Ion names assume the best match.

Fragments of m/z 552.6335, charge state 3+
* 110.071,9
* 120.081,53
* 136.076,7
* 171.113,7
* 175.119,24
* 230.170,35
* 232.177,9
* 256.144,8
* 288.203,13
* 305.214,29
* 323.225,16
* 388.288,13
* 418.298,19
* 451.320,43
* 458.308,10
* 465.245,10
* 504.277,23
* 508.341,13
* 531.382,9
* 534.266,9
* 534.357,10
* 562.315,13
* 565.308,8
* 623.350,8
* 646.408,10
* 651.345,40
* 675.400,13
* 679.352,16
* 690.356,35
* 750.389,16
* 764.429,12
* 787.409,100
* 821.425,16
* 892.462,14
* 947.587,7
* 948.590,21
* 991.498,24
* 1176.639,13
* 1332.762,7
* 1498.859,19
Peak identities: 120.081 is imm F, 651.345 is b(3)+, 305.214 is whole tag, 175.119 is y(1)+, 821.425 is y(8)+, 679.352 is y(6)+, 750.389 is y(7)+, 892.462 is y(9)+, 764.429 is b(4)+, 465.245 is b(1)+, 534.266 is b(2)-H2O+, 623.350 is a(3)+, 565.308 is y(5)+
Peptide candidates:
1. (tmtpro)-C(cam)SVLAAANSVFGR [almost certain]
Modifications: a TMTpro tag on the N-terminus and carbamidomethylation on C1
Elemental formula: C65[13C]7H119N19[15N]2O21S
Error: +0.1 ppm
Matched intensity: 33%
Protein's organism: Mus musculus
Residues the ladder does not order: S2-V3, S9-G12

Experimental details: Sample source (organism): Mus musculus. Conditions of this sample: material: chondrocytes; extract: total protein (unenriched); fraction: 05. Protein cleavage by trypsin. The instrument used was Orbitrap Fusion Lumos.